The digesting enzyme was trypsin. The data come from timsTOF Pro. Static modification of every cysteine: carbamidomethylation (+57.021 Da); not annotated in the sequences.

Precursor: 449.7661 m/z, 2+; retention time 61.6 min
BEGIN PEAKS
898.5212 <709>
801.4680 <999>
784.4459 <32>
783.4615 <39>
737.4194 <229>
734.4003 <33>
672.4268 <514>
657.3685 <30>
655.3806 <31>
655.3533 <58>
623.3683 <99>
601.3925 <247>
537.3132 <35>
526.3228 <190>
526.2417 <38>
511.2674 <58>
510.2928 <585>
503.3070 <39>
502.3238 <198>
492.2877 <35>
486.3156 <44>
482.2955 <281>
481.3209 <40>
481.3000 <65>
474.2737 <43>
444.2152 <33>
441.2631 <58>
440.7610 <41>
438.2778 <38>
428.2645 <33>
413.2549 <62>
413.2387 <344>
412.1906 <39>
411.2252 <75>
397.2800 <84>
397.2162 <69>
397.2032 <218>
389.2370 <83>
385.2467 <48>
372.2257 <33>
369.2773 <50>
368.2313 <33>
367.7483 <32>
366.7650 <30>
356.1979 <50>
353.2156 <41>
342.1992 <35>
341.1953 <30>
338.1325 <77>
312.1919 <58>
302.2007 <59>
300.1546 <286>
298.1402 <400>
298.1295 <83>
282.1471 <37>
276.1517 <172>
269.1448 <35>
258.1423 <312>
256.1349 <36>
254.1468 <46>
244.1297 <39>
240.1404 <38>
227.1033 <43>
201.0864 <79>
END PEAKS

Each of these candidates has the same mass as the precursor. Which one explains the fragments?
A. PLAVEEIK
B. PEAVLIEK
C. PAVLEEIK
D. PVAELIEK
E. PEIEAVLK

B

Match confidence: 99%
What each peak is: {"201.09": "internal-EA", "227.10": "b2", "258.14": "y2-H2O", "276.15": "y2", "298.14": "b3", "300.15": "internal-EAV", "389.24": "y3", "397.20": "b4", "397.28": "internal-AVLI", "413.24": "internal-EAVL", "440.76": "precursor-H2O++", "482.30": "a5", "492.29": "b5-H2O", "502.32": "y4", "510.29": "b5", "601.39": "y5", "623.37": "b6", "672.43": "y6", "734.40": "b7-H2O", "783.46": "y7-H2O", "784.45": "y7-NH3", "801.47": "y7", "898.52": "precursor"}